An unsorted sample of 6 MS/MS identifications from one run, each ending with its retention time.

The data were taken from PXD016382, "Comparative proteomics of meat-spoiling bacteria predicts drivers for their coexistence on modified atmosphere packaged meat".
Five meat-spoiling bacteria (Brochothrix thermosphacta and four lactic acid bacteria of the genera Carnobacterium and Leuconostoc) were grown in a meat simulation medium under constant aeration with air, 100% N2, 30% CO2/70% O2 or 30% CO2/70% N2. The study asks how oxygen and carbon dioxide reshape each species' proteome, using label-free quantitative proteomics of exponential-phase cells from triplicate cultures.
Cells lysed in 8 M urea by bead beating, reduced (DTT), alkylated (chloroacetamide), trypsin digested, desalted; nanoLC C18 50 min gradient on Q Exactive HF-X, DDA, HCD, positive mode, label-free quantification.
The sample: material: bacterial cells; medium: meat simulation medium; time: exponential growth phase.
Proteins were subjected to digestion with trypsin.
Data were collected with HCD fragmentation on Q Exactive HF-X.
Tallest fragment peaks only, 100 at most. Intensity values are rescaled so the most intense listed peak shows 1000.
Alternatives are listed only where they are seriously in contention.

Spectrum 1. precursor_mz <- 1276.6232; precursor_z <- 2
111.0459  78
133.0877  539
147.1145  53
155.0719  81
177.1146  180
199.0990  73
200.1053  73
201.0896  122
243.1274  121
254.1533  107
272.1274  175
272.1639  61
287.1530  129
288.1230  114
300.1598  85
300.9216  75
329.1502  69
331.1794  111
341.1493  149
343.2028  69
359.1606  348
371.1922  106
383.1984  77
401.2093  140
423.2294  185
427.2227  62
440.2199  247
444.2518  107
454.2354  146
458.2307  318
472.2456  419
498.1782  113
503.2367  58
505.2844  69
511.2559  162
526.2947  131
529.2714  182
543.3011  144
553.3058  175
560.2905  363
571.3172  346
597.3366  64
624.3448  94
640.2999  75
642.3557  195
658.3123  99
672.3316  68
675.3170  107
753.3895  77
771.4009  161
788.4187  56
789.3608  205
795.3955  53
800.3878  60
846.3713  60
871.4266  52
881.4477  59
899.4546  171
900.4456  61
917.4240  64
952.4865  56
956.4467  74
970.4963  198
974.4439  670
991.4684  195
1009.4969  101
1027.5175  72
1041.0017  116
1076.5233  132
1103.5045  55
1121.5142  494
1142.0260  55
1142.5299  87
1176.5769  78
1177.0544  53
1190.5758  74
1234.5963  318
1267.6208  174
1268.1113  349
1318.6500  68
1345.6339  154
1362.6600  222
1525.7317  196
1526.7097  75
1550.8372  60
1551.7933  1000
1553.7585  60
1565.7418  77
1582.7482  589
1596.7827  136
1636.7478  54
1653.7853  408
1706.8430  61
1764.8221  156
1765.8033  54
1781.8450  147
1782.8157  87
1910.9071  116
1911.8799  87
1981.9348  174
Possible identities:
* LSAEAVAEQAGYQLFGQNDHFEK, 0.98
Peaks accounted for: {"147.1145": "y1", "200.1053": "int. QA", "201.0896": "int. AE", "254.1533": "b3-H2O", "272.1274": "int. AEA", "272.1639": "b3", "288.1230": "int. SAE", "300.1598": "int. EAV", "329.1502": "int. AEQ", "359.1606": "int. SAEA", "383.1984": "b4-H2O", "401.2093": "b4", "423.2294": "y3", "444.2518": "a5", "454.2354": "b5-H2O", "472.2456": "b5", "553.3058": "b6-H2O", "560.2905": "y4", "571.3172": "b6", "624.3448": "b7-H2O", "642.3557": "b7", "675.3170": "y5", "753.3895": "b8-H2O", "771.4009": "b8", "789.3608": "y6", "881.4477": "b9-H2O", "899.4546": "b9", "917.4240": "y7", "952.4865": "b10-H2O", "970.4963": "b10", "974.4439": "y8", "991.4684": "y17++", "1027.5175": "b11", "1041.0017": "y18++", "1076.5233": "y19++", "1103.5045": "y9-H2O", "1121.5142": "y9", "1190.5758": "b12", "1234.5963": "y10", "1267.6208": "prec-H2O++", "1268.1113": "prec-NH3++", "1318.6500": "b13", "1345.6339": "y11-NH3", "1362.6600": "y11", "1525.7317": "y12", "1582.7482": "y13", "1636.7478": "y14-NH3", "1653.7853": "y14", "1764.8221": "y15-NH3", "1781.8450": "y15", "1910.9071": "y16", "1981.9348": "y17"}
Recorded at 57.0 min

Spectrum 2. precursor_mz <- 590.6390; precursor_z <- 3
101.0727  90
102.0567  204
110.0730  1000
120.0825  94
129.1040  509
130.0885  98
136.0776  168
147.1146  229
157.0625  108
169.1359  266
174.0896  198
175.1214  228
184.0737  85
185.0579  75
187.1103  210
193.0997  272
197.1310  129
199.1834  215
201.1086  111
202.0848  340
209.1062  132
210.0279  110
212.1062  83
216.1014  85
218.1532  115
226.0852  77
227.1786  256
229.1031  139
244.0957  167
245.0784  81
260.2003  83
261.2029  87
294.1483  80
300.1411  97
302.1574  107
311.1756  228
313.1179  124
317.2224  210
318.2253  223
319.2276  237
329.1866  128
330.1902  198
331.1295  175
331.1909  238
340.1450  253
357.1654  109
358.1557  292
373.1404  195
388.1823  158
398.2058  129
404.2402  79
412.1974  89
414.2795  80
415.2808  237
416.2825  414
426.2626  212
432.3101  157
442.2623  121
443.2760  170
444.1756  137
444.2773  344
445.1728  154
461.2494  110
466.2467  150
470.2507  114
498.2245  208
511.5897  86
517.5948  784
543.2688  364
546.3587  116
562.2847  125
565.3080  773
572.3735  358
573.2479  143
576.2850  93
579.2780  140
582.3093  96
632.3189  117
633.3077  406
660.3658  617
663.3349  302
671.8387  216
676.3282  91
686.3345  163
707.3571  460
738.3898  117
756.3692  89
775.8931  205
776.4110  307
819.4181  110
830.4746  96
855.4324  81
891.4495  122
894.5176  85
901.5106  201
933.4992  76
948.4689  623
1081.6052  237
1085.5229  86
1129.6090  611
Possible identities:
* NSENPVPMAGIPHHAAK, 0.99
Peaks accounted for: {"102.0567": "immonium E", "110.0730": "immonium H", "129.1040": "y1-H2O", "130.0885": "y1-NH3", "147.1146": "y1", "174.0896": "a2", "184.0737": "b2-H2O", "185.0579": "b2-NH3", "202.0848": "b2", "218.1532": "y2", "300.1411": "int. PMA", "311.1756": "int. NPV", "313.1179": "b3-H2O", "331.1295": "b3", "357.1654": "int. PMAG", "445.1728": "b4", "470.2507": "int. PMAGI", "565.3080": "y11++", "660.3658": "y6", "819.4181": "y16-H2O++", "830.4746": "y8", "901.5106": "y9", "1129.6090": "y11"}
Looks chimeric with: GYHASGLHGDLTQQMR, 3+, precursor 590.96. Ions: y1 175.1214, b3 358.1557, y4 562.2847, b6 573.2479, y5 663.3349, b7 686.3345, y7 891.4495, y8 948.4689, y9 1085.5229
Recorded at 33.8 min

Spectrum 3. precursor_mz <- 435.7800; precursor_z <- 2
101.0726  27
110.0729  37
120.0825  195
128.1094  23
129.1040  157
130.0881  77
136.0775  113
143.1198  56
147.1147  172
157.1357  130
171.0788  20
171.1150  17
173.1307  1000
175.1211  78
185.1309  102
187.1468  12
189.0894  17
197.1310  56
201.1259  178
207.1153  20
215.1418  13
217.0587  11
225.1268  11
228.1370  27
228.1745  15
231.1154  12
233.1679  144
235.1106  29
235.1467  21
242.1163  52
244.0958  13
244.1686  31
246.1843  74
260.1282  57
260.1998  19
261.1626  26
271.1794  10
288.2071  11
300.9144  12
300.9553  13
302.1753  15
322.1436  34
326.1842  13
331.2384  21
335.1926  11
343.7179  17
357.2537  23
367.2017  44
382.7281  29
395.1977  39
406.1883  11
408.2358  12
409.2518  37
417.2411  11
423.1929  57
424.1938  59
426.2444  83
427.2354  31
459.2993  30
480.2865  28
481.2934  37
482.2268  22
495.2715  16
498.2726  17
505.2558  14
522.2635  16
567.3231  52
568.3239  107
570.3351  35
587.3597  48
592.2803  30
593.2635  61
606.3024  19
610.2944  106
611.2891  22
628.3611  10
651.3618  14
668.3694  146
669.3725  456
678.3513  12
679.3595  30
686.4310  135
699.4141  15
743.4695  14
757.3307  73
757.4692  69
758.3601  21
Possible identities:
* LAVQQAIK, 0.99
Peaks accounted for: {"101.0726": "immonium Q", "129.1040": "y1-H2O", "130.0881": "y1-NH3", "147.1147": "y1", "157.1357": "a2", "185.1309": "b2", "260.1998": "y2", "331.2384": "y3", "343.7179": "y6++", "459.2993": "y4", "570.3351": "y5-NH3", "587.3597": "y5", "686.4310": "y6", "757.4692": "y7"}
Looks chimeric with: SLTSAYVK, 2+, precursor 434.75. Ions: b2 201.1259, y2 246.1843, b3 302.1753, y3 409.2518, y4 480.2865, y5 567.3231, y6 668.3694
Recorded at 35.0 min

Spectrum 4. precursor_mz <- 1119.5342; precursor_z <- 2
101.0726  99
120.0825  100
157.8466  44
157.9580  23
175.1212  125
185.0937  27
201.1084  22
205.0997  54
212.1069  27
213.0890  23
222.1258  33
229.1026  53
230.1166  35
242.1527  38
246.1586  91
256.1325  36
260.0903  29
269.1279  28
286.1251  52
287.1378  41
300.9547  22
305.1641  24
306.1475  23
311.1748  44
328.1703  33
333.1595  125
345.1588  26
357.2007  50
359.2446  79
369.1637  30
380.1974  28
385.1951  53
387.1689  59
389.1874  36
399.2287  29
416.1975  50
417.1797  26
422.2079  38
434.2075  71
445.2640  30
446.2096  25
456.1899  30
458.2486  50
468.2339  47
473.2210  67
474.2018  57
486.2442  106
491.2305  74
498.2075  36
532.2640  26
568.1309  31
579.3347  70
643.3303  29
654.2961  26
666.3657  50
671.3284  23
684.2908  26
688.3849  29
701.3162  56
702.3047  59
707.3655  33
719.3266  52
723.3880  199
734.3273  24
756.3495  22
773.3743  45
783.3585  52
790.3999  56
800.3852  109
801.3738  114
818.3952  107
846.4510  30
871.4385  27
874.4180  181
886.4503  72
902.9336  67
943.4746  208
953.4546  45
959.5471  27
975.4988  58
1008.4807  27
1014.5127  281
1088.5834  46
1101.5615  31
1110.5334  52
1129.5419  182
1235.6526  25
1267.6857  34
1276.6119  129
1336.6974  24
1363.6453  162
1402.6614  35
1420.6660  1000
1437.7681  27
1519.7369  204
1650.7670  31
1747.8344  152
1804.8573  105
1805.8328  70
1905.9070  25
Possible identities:
* FGQTGPMVGSFDAGYGSGYLAR, 0.99
Peaks accounted for: {"101.0726": "immonium Q", "120.0825": "immonium F", "175.1212": "y1", "201.1084": "int. PM-CO", "205.0997": "b2", "212.1069": "int. QT-H2O", "229.1026": "int. PM", "230.1166": "int. QT", "246.1586": "y2", "256.1325": "int. TGP", "269.1279": "int. GQT-H2O", "286.1251": "int. GPM", "287.1378": "int. GQT", "305.1641": "a3", "328.1703": "int. PMV", "333.1595": "b3", "359.2446": "y3", "385.1951": "int. GPMV", "416.1975": "b4-H2O", "417.1797": "b4-NH3", "434.2075": "b4", "473.2210": "b5-H2O", "474.2018": "b5-NH3", "491.2305": "b5", "579.3347": "y5", "666.3657": "y6", "701.3162": "b7-H2O", "702.3047": "b7-NH3", "719.3266": "b7", "723.3880": "y7", "790.3999": "a8", "800.3852": "b8-H2O", "801.3738": "b8-NH3", "818.3952": "b8", "874.4180": "y17++", "886.4503": "y8", "902.9336": "y18++", "943.4746": "y9", "953.4546": "y19++", "1008.4807": "y20-H2O++", "1014.5127": "y10", "1110.5334": "prec-H2O++", "1129.5419": "y11", "1276.6119": "y12", "1363.6453": "y13", "1402.6614": "y14-H2O", "1420.6660": "y14", "1519.7369": "y15", "1650.7670": "y16", "1747.8344": "y17", "1804.8573": "y18", "1905.9070": "y19"}
Recorded at 53.4 min

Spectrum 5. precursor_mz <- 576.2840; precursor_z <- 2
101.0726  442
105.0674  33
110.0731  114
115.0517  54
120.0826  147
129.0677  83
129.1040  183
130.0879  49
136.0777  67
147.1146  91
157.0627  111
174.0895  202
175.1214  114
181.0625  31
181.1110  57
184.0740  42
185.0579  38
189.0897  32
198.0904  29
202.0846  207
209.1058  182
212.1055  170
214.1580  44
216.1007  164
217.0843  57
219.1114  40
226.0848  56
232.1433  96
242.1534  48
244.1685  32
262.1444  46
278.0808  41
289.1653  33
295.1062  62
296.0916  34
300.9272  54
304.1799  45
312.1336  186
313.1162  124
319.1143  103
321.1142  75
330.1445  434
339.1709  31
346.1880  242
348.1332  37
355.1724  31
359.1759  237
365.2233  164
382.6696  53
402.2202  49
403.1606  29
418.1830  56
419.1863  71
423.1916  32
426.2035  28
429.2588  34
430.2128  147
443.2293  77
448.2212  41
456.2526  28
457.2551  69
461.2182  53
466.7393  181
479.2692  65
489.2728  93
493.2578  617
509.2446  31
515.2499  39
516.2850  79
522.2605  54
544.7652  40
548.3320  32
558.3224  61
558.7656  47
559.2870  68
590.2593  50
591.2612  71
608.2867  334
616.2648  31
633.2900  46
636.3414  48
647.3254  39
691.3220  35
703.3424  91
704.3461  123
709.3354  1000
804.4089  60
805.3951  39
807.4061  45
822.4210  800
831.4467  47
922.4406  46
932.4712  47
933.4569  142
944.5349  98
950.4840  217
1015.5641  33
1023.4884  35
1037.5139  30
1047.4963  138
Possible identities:
* NSQLTDFGNR, 0.99
Peaks accounted for: {"101.0726": "immonium Q", "120.0826": "immonium F", "174.0895": "a2", "175.1214": "y1", "184.0740": "b2-H2O", "185.0579": "b2-NH3", "189.0897": "int. TD-CO", "198.0904": "int. SQ-H2O", "202.0846": "b2", "214.1580": "int. QL-CO", "216.1007": "int. SQ", "217.0843": "int. TD", "242.1534": "int. QL", "289.1653": "y2", "312.1336": "b3-H2O", "313.1162": "b3-NH3", "330.1445": "b3", "346.1880": "y3", "355.1724": "y6++", "426.2035": "b4-NH3", "443.2293": "b4", "466.7393": "y8-H2O++", "493.2578": "y4", "591.2612": "y5-NH3", "608.2867": "y5", "691.3220": "y6-H2O", "709.3354": "y6", "804.4089": "y7-H2O", "805.3951": "y7-NH3", "822.4210": "y7", "932.4712": "y8-H2O", "933.4569": "y8-NH3", "950.4840": "y8", "1037.5139": "y9"}
Recorded at 36.4 min

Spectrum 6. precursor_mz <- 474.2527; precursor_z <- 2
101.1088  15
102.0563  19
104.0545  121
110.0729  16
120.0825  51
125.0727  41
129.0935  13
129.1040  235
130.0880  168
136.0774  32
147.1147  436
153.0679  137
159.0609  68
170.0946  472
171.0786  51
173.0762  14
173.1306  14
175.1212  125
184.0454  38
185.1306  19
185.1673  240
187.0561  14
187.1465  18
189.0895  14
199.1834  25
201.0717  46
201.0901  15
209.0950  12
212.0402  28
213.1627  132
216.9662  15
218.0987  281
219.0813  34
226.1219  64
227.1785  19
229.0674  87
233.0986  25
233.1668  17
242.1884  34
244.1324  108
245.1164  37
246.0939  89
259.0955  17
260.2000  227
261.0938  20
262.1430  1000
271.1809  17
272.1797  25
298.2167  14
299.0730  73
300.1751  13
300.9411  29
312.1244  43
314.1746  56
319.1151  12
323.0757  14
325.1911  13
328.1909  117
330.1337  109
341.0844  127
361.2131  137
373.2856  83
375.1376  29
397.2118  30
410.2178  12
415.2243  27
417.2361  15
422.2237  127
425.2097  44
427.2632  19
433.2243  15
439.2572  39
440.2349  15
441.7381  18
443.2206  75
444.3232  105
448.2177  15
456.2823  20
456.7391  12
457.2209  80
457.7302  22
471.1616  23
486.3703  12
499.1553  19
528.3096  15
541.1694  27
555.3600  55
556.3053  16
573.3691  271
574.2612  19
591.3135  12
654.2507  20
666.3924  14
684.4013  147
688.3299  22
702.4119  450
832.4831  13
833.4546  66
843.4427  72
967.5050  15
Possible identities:
* NMEEALLK, 0.99
Peaks accounted for: {"101.1088": "immonium K", "102.0563": "immonium E", "104.0545": "immonium M", "129.1040": "y1-H2O", "130.0880": "y1-NH3", "147.1147": "y1", "218.0987": "a2", "229.0674": "b2-NH3", "242.1884": "y2-H2O", "246.0939": "b2", "260.2000": "y2", "298.2167": "int. ALL", "312.1244": "int. EEA-H2O", "314.1746": "int. EAL", "330.1337": "int. EEA", "373.2856": "y3", "375.1376": "b3", "427.2632": "int. EALL", "443.2206": "int. EEAL", "444.3232": "y4", "555.3600": "y5-H2O", "573.3691": "y5", "684.4013": "y6-H2O", "702.4119": "y6", "833.4546": "y7"}
Recorded at 43.4 min